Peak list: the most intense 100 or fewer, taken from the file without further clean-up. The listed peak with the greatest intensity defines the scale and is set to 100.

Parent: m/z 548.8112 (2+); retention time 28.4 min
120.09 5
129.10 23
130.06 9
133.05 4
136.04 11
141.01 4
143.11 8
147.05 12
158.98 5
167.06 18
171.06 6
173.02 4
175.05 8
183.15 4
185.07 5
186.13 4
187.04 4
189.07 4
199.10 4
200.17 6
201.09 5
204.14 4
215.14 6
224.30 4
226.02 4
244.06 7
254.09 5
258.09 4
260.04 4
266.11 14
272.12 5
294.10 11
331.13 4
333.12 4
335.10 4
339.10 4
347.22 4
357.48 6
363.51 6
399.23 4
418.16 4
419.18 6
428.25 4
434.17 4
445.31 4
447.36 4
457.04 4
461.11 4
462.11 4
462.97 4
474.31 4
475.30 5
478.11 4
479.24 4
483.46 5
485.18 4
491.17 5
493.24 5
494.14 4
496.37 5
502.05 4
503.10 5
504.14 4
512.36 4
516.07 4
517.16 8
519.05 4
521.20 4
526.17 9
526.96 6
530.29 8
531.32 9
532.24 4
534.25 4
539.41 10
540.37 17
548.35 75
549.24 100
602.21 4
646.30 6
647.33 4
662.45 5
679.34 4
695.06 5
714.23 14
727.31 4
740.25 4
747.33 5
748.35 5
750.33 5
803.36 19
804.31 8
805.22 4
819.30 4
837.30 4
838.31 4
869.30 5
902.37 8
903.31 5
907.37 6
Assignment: H[Carbamidomethyl]VAQSVASLK
ID confidence: favoured
Next best: [Carbamidomethyl]-HVAQSVASLK - outside chance
The fragments leave the site open.
Neutral mass: 1095.608 Da
Peak identities under the best match: y1-H2O 129.10, y1 147.05, a1 167.06, y2 260.04, a2 266.11, b2 294.10, y3 347.22, y4 418.16, b4 493.24, y5 517.16, p-H2O 2+ 539.41, b6 679.34, b7 750.33, y8 803.36, y8 iso1 804.31, b8-H2O 819.30, b8 837.30, y9 902.37, y9 iso1 903.31

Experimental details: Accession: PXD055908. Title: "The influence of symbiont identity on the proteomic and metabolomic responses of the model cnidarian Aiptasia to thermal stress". Sample species: Exaiptasia diaphana. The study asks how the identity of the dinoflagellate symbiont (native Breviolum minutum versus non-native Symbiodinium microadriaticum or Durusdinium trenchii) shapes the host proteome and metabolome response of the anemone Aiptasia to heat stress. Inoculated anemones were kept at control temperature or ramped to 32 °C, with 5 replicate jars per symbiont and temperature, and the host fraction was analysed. The sample: material: host tissue fraction (symbionts removed). For digestion, trypsin was used. Instrument: Orbitrap Fusion Lumos, HCD. Fragment tolerance: 0.5 m/z.